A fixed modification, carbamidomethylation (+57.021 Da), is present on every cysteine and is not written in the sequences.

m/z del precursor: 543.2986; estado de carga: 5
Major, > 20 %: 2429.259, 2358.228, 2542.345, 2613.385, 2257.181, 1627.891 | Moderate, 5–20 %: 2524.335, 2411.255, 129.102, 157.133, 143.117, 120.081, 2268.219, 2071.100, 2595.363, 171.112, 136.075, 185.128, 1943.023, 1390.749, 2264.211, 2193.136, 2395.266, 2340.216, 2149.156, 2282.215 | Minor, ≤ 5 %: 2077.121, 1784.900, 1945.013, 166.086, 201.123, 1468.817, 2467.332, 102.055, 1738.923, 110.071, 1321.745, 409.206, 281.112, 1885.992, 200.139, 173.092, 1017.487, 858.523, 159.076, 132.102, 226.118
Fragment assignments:
| m/z | ion |
|---|---|
| 102.055 | imm E |
| 110.071 | imm H |
| 120.081 | imm F |
| 136.075 | imm Y |
| 143.117 | a2 |
| 157.133 | AL-CO internal |
| 159.076 | TG internal |
| 166.086 | y1 |
| 171.112 | b2 |
| 173.092 | AT internal |
| 185.128 | AL internal |
| 281.112 | y2 |
| 409.206 | y3 |
| 1390.749 | y11 |
| 1738.923 | y14 |
| 1885.992 | y15 |
| 1943.023 | y16 |
| 2071.100 | y17 |
| 2257.181 | y19 |
| 2340.216 | y20-H2O |
| 2358.228 | y20 |
| 2411.255 | y21-H2O |
| 2429.259 | y21 |
| 2524.335 | y22-H2O |
| 2542.345 | y22 |
| 2595.363 | y23-H2O |
| 2613.385 | y23 |
Shortlist:
  VALATGEKGFGYKNSKFHRVIKDF | 99%
Modifications: none
Molecular formula: C126H194N34O33
Explained intensity: 82%
Cleavages seen: 13 of 23
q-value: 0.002
From protein: Peptidyl-prolyl cis-trans isomerase B (Ppib, P24369)
Organism: Mus musculus
Measured neutral mass: 2711.457 Da
Order not fixed by the main ion series: G6-E7, G11-K13, N14-I21

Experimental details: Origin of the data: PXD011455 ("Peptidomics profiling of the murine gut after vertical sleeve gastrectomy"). The material is from Mus musculus. There was no protease digestion in this experiment. The spectra were recorded on Q Exactive.